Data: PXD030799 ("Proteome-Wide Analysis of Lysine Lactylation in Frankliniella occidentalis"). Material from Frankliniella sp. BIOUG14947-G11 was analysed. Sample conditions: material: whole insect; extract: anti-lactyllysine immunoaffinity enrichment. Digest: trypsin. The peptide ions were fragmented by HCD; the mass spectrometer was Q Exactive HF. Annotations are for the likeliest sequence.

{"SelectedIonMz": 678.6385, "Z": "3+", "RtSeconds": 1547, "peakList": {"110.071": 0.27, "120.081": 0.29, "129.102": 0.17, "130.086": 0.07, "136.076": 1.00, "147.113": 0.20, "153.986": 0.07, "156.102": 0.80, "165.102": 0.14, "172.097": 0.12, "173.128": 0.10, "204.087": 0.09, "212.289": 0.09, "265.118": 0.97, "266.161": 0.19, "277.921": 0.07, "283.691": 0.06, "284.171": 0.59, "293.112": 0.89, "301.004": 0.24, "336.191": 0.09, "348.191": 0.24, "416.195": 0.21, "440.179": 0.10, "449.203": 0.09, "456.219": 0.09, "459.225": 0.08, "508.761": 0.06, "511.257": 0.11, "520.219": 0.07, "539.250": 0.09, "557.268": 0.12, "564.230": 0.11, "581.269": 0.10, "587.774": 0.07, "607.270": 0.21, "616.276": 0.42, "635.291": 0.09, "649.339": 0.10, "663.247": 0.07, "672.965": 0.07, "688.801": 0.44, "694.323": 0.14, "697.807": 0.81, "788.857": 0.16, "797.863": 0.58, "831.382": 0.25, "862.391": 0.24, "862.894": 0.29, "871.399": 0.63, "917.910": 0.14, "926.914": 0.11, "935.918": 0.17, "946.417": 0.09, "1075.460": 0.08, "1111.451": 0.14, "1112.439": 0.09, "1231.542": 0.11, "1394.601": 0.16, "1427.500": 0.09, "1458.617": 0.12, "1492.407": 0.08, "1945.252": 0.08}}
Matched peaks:
m/z 147.113: y1
m/z 284.171: y2
m/z 456.219: y4
m/z 557.268: y5
m/z 694.323: y6
m/z 831.382: y7
m/z 416.195: y7^2
m/z 946.417: y8
m/z 1075.460: y9
m/z 1231.542: y11
m/z 616.276: y11^2
m/z 1394.601: y12
m/z 697.807: y12^2
m/z 797.863: y13^2
m/z 871.399: y14^2
m/z 581.269: y14^3
m/z 935.918: y15^2
m/z 293.112: b2
m/z 440.179: b3
m/z 129.102: y1-H2O
m/z 130.086: y1-NH3
m/z 266.161: y2-H2O
m/z 539.250: y5-H2O
m/z 607.270: y11-H2O^2
m/z 688.801: y12-H2O^2
m/z 788.857: y13-H2O^2
m/z 862.391: y14-H2O^2
m/z 862.894: y14-NH3^2
m/z 926.914: y15-H2O^2
m/z 265.118: a2
m/z 672.965: prec-NH3^3
m/z 348.191: FK(lac) internal
m/z 449.203: YGVE internal
m/z 511.257: FK(lac)Y internal
m/z 110.071: immonium H
m/z 120.081: immonium F
m/z 136.076: immonium Y
Candidates, best first:
1. YEFK(lac)YGVEDHHTGDHK (probable, 90%)
Modified residues: lactylation on K4 | Molecular formula: C91H124N24O30 | Precursor error: +1.1 ppm | Backbone bonds with an ion: 13 of 15 | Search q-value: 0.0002 | Observed mass: 2032.894 Da | Residues the ladder does not order: G6-V7, G13-D14